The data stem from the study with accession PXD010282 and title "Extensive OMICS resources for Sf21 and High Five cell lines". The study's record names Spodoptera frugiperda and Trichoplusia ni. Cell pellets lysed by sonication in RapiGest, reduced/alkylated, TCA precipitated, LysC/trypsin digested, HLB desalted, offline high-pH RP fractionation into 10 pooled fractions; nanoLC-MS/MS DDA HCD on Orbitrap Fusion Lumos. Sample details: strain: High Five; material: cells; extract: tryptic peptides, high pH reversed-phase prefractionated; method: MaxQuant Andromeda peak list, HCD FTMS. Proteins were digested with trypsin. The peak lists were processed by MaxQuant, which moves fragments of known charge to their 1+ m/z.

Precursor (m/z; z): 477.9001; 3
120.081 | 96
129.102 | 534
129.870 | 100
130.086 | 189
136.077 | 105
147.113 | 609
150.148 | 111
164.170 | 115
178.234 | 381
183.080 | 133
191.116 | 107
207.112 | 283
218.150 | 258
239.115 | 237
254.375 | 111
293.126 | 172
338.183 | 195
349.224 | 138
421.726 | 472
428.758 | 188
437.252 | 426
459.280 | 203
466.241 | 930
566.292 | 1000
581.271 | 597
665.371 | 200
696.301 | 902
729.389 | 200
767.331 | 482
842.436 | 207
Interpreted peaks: 136.077 is Imm-Y; 239.115 is b2; 338.183 is b3; 437.252 is b4; 466.241 is y4; 566.292 is b5; 581.271 is y5; 665.371 is b6; 696.301 is y6; 767.331 is y7
First choice: HTVVEVADDGAYR - very strong
Monoisotopic mass: 1430.6790 Da; Precursor error: -0.4 ppm; Intensity explained: 52%; Bond coverage: 8 of 12